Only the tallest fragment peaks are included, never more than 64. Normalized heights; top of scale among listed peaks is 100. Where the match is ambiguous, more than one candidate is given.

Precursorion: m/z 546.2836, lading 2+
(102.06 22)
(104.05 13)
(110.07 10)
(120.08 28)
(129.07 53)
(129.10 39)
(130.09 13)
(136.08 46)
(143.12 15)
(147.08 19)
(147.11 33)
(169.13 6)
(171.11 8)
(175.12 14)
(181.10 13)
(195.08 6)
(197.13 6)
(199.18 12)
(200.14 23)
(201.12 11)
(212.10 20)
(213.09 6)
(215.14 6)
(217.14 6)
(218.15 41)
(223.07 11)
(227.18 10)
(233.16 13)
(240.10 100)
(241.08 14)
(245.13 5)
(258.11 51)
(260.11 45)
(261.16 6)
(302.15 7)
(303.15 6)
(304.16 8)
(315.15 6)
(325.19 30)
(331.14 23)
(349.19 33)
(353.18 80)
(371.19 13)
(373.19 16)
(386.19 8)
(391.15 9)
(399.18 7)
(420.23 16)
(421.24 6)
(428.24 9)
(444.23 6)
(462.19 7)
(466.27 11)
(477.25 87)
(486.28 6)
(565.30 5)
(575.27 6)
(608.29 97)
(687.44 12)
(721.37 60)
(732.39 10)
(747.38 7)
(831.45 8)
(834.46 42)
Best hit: EQLLMGAMAK
Confidence: 0.99
Modifications: none; Error: +1.1 ppm; Intensity explained: 73%; Bonds covered: 8 of 9; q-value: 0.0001; Source protein: TCP-1-eta (DPMN_098691, A0A9D4R5Q7); Measured neutral mass: 1090.553 Da; Order not fixed by the main ion series: E1-Q2
Annotated peaks:
  240.10 b2-H2O
  608.29 y6
  477.25 y5
  353.18 b3-H2O
  721.37 y7
  129.07 int(GA)
  258.11 b2
  260.11 int(MGA)
  834.46 y8
  218.15 y2
  129.10 y1-H2O
  349.19 y3
  147.11 y1
  200.14 y2-H2O
  331.14 int(GAMA)
  102.06 a1
  420.23 y4
  373.19 int(LMGA)
  241.08 b2-NH3
  130.09 y1-NH3
  104.05 Imm-M
  371.19 b3
  199.18 int(LL-CO)
  201.12 y2-NH3
  466.27 b4-H2O
  227.18 int(LL)
  391.15 int(MGAM)
  302.15 int(LMG)
  217.14 int(LM-CO)
  486.28 int(QLLM)
  245.13 int(LM)

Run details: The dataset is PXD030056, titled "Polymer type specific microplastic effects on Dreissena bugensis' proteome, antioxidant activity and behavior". The sample was prepared from Dreissena rostriformis bugensis. For digestion, trypsin was used. Instrument | Q Exactive HF-X.